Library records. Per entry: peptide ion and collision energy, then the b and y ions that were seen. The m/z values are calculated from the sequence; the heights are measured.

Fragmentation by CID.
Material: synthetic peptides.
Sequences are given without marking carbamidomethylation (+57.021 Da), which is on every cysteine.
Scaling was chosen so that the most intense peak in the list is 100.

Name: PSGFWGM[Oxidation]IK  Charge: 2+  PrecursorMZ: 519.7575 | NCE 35
(185.092; 21) = b(2)
(242.114; 15) = b(3)
(260.197; 6) = y(2)
(325.670; 2) = y(5)^2
(389.182; 27) = b(4)
(399.204; 2) = y(6)^2
(407.232; 8) = y(3)
(427.715; 4) = y(7)^2
(464.254; 57) = y(4)
(471.231; 5) = y(8)^2
(575.261; 21) = b(5)
(632.283; 5) = b(6)
(650.333; 85) = y(5)
(779.318; 6) = b(7)
(797.401; 20) = y(6)
(854.423; 100) = y(7)
(892.402; 13) = b(8)
(941.455; 73) = y(8)

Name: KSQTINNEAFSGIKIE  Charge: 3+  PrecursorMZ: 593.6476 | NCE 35
(216.134; 2) = b(2)
(261.145; 8) = y(2)
(323.692; 5) = y(6)^2
(344.193; 2) = b(3)
(389.239; 18) = y(3)
(393.709; 2) = b(7)^2
(397.226; 24) = y(7)^2
(432.745; 5) = y(8)^2
(445.241; 4) = b(4)
(458.230; 19) = b(8)^2
(493.749; 36) = b(9)^2
(497.266; 4) = y(9)^2
(502.324; 18) = y(4)
(554.288; 7) = y(10)^2
(558.325; 38) = b(5)
(559.345; 65) = y(5)
(567.283; 53) = b(10)^2
(610.799; 33) = b(11)^2
(639.310; 13) = b(12)^2
(646.377; 72) = y(6)
(667.851; 2) = y(12)^2
(672.367; 5) = b(6)
(695.852; 26) = b(13)^2
(718.375; 2) = y(13)^2
(759.899; 34) = b(14)^2
(782.404; 2) = y(14)^2
(786.410; 3) = b(7)
(793.445; 40) = y(7)
(816.441; 100) = b(15)^2
(825.920; 13) = y(15)^2
(864.483; 12) = y(8)
(915.453; 8) = b(8)
(986.490; 23) = b(9)
(1133.559; 2) = b(10)
(1390.696; 1) = b(13)

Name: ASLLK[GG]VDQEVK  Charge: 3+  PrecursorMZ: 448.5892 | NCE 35
(147.113; 6) = y(1)
(159.076; 9) = b(2)
(246.181; 10) = y(2)
(272.160; 8) = b(3)
(309.658; 6) = y(5)^2
(314.195; 10) = b(5)^2
(359.193; 16) = y(6)^2
(363.729; 6) = b(6)^2
(375.224; 4) = y(3)
(385.245; 17) = b(4)
(421.243; 13) = b(7)^2
(480.261; 49) = y(7)^2
(485.272; 3) = b(8)^2
(503.282; 20) = y(4)
(536.803; 55) = y(8)^2
(549.793; 8) = b(9)^2
(593.346; 100) = y(9)^2
(599.327; 10) = b(10)^2
(618.309; 38) = y(5)
(627.382; 14) = b(5)
(636.862; 21) = y(10)^2
(717.378; 19) = y(6)
(726.451; 5) = b(6)

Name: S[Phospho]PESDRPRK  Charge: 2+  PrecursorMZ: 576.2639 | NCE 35
(278.688; 4) = y(4)^2
(376.634; 1) = b(6)^2
(379.717; 11) = y(6)^2
(394.101; 4) = b(3)
(400.267; 5) = y(3)
(444.238; 33) = y(7)^2
(481.133; 6) = b(4)
(492.765; 100) = y(8)^2
(503.211; 11) = b(8)^2
(556.368; 24) = y(4)
(596.160; 6) = b(5)
(671.395; 3) = y(5)
(752.261; 3) = b(6)
(758.427; 6) = y(6)
(1005.415; 2) = b(8)